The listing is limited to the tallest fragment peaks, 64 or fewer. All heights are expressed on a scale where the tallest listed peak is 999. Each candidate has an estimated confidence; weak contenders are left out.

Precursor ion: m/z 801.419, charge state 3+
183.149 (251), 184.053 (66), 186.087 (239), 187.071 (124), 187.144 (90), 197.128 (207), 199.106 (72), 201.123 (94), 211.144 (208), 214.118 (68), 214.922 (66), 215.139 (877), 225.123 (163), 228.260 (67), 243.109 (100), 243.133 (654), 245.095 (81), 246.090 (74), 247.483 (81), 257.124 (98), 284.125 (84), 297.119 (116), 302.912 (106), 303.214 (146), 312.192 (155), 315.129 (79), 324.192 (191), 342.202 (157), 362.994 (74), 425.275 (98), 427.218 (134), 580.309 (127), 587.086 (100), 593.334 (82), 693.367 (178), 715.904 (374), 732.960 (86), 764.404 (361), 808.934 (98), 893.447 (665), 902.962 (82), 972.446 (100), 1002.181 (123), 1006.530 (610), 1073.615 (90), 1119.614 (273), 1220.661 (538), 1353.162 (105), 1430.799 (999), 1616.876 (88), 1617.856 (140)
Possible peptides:
1. ELVANAGMGEPITLIEAFNEKR [99%]
Elemental formula: C105H172N28O34S | Theoretical neutral mass: 2401.2311 Da | Backbone bonds with an ion: 12 of 21 | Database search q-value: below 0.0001 | Protein: DNA 3'-5' helicase (uvrD, Q8KFI3) | Protein positions: 318-339 | Protein's organism: Chlorobaculum tepidum | Neutral mass: 2401.235 Da
Fragment annotation:
183.149 251 PI-CO internal
184.053 66 ?
186.087 239 AN internal
187.071 124 GE internal
187.144 90 ?
197.128 207 ?
199.106 72 ?
201.123 94 ?
211.144 208 PI internal
214.118 68 ?
214.922 66 ?
215.139 877 a2+
225.123 163 b2-H2O+
228.260 67 ?
243.109 100 NAG internal
243.133 654 b2+
245.095 81 ?
246.090 74 GMG internal
247.483 81 ?
257.124 98 ANA internal
284.125 84 GEP internal
297.119 116 ?
302.912 106 ?
303.214 146 y2+
312.192 155 PIT internal
315.129 79 ?
324.192 191 b3-H2O+
342.202 157 b3+
362.994 74 ?
425.275 98 PITL internal
427.218 134 ?
580.309 127 b6-H2O+
587.086 100 ?
593.334 82 ?
693.367 178 y5+
715.904 374 y12++
732.960 86 ?
764.404 361 y6+
808.934 98 y14++
893.447 665 y7+
902.962 82 y16++
972.446 100 b10+
1002.181 123 ?
1006.530 610 y8+
1073.615 90 ?
1119.614 273 y9+
1220.661 538 y10+
1353.162 105 ?
1430.799 999 y12+
1616.876 88 y14+
1617.856 140 ?

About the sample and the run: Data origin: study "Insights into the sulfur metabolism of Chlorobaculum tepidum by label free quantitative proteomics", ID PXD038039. Species of origin: Chlorobaculum tepidum TLS. Conditions of this sample: material: whole cell lysate; time: 20 hours post incubation. Digestion was done with trypsin. MS/MS fragmentation: HCD.